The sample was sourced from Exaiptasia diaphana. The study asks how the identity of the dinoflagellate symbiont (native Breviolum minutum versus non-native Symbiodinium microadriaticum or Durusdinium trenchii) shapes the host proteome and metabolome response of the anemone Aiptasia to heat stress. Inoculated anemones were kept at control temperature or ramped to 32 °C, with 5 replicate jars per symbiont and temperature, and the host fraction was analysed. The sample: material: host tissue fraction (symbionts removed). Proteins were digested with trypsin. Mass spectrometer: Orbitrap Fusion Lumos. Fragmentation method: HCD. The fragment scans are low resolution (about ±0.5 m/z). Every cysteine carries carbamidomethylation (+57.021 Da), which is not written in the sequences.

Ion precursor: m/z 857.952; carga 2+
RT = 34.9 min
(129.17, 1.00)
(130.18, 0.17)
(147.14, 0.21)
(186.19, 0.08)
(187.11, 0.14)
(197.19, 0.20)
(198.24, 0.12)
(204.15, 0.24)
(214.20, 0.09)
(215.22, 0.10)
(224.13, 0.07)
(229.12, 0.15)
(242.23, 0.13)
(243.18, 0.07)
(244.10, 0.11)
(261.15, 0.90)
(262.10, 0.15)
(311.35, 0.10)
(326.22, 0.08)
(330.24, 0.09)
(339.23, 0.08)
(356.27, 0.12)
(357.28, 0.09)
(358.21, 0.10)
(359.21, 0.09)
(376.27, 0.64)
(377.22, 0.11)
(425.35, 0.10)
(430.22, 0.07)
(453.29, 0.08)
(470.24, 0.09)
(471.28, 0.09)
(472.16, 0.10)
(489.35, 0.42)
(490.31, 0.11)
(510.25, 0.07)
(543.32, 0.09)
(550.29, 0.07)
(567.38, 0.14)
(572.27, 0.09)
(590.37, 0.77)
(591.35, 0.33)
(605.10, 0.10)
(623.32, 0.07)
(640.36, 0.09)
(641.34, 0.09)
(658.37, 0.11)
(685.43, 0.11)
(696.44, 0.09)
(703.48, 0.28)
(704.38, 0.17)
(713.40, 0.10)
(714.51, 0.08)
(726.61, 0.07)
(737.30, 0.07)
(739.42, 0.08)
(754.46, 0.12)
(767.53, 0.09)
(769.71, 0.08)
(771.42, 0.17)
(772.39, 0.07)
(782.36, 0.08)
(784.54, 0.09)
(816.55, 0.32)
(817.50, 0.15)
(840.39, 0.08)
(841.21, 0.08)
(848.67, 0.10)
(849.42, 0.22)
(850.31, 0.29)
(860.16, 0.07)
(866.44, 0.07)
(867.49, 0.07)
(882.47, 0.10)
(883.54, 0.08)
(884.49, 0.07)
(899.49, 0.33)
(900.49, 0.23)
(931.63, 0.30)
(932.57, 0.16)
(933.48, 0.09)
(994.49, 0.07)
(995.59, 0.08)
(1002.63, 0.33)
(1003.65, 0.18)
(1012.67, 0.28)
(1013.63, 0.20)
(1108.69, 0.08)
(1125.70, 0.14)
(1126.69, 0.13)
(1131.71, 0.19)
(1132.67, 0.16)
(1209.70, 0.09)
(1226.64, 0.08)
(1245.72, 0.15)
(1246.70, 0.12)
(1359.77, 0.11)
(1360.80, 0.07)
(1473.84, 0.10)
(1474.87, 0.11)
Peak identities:
147.14 y1 +K
204.15 y2 +G
261.15 y3 +G
376.27 y4 +D
489.35 y5 +L
590.37 y6 +T
703.48 y7 +I
816.55 y8 +L
931.63 y9 +D
1002.63 y10 +A
1131.71 y11 +E
1245.72 y12 +N
623.32 y12 2+
1359.77 y13 +N
1473.84 y14 +N
737.30 y14 2+
242.23 b2 +KI
356.27 b3 +N
470.24 b4 +N
713.40 b6 +NE
784.54 b7 +A
899.49 b8 +D
1012.67 b9 +L
1125.70 b10 +I
1226.64 b11 +T
129.17 y1-H2O
186.19 y2-H2O
358.21 y4-H2O
224.13 b2-H2O
339.23 b3-NH3
453.29 b4-NH3
567.38 b5-NH3
696.44 b6-NH3
767.53 b7-NH3
882.47 b8-NH3
994.49 b9-H2O
995.59 b9-NH3
1108.69 b10-NH3
1209.70 b11-NH3
214.20 a2
685.43 a6 or y7-H2O
377.22 y4 13C
490.31 y5 13C
591.35 y6 13C
817.50 y8 13C
900.49 b8 13C
932.57 y9 13C
1003.65 y10 13C
1013.63 b9 13C
1132.67 y11 13C
1246.70 y12 13C
1360.80 y13 13C
1474.87 y14 13C
Match: KINNNEADLITLDGGK
Estimated confidence: confident, 99%
PTMs: none
Molecular formula: C72H123N21O27
Calculated monoisotopic mass: 1713.8897 Da
Explained intensity: 68%
Backbone bonds with an ion: 14 of 15
Species: Exaiptasia diaphana
Measured neutral mass: 1713.889 Da